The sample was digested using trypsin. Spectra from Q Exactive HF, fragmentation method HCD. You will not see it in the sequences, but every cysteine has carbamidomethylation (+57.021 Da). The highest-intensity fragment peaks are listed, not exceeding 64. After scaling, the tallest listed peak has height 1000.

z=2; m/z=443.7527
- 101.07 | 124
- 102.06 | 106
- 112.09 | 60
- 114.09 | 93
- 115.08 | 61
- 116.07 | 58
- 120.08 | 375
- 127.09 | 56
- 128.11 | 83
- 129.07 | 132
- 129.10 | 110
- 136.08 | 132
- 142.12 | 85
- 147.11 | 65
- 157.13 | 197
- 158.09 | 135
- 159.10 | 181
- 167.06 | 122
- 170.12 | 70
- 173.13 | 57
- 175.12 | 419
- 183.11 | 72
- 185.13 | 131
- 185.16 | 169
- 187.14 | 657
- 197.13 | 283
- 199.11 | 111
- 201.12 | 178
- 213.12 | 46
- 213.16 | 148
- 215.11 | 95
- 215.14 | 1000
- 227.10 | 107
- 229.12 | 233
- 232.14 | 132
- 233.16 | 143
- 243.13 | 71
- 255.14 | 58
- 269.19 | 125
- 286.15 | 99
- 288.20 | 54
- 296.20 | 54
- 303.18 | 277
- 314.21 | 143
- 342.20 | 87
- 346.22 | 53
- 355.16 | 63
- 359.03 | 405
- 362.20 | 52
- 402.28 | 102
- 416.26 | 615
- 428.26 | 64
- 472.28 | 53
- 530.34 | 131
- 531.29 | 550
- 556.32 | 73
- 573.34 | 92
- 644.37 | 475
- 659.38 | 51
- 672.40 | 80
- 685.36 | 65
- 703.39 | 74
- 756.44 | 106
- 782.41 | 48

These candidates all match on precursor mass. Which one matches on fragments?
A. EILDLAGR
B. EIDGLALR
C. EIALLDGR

The answer is EILDLAGR, option A.

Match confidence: 0.99
Annotation: 102.06 a1, 112.09 Imm-R-NH3, 158.09 y1-NH3, 175.12 y1, 215.11 y2-NH3, 215.14 a2, 232.14 y2, 243.13 b2, 286.15 y3-NH3, 303.18 y3, 342.20 int(ILD), 416.26 y4, 531.29 y5, 644.37 y6